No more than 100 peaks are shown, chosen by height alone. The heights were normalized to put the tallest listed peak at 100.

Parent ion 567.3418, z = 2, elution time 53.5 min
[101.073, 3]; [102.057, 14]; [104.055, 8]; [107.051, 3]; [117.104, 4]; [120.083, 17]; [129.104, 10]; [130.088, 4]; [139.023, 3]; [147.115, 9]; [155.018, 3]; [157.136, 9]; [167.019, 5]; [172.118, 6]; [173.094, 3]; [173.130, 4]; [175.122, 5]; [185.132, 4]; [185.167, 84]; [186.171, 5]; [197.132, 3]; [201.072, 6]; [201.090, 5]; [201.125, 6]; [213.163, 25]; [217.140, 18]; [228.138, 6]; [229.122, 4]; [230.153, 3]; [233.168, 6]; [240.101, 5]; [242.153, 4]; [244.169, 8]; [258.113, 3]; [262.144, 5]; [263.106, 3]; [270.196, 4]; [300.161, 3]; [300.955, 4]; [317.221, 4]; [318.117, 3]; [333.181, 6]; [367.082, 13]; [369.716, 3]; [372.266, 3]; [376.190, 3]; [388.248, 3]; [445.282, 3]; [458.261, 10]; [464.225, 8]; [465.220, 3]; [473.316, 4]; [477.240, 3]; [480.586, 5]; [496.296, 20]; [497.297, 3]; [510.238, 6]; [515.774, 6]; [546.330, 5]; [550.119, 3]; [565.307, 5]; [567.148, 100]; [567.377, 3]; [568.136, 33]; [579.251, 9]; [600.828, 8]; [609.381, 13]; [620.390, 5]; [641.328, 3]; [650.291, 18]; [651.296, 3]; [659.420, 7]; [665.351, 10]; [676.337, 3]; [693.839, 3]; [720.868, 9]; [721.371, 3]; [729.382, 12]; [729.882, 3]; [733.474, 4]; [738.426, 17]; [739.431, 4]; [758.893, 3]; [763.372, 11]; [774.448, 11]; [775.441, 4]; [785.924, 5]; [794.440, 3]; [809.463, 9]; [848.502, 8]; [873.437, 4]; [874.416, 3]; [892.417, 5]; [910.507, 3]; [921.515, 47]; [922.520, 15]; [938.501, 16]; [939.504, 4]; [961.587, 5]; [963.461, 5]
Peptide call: VIFDLTQAVK, 99%
Formula: C53H88N12O15; Monoisotopic mass: 1132.6492 Da; Error: +17.5 ppm; Bond coverage: 7 of 9; Protein match: Dihydroorotate dehydrogenase (pyrD, A0A5F0MBX5); Location: 146-155
Fragment matches: y1 147.12 | y3 317.22 | y4 445.28 | y5 546.33 | y6 659.42 | y7 774.45 | y8 921.52 | b2 213.16 | y1-H2O 129.10 | y1-NH3 130.09 | a2 185.17 | int IFD 376.19 | int FDLT 477.24 | imm. Q 101.07 | imm. F 120.08 | a2 isotope 186.17 | y8 isotope 922.52
Further peaks fit a co-eluting peptide: RIPEIEAEIADMADK (3+, m/z 567.63): y2 262.14 | b2 270.20 | y3 333.18 | y4 464.23 | b4 496.30 | y5 579.25 | b5 609.38 | y6 650.29 | b6 738.43 | y7 763.37 | b7 809.46 | y8 892.42 | b8 938.50 | y9 963.46

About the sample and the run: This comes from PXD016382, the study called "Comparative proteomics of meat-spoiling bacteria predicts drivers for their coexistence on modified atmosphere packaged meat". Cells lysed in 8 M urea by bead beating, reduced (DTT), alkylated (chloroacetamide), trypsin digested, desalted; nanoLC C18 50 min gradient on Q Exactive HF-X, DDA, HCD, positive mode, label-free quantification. Recorded for this sample: material: bacterial cells; medium: meat simulation medium; time: exponential growth phase. Protease for the digest: trypsin. Fragmentation: HCD; instrument: Q Exactive HF-X.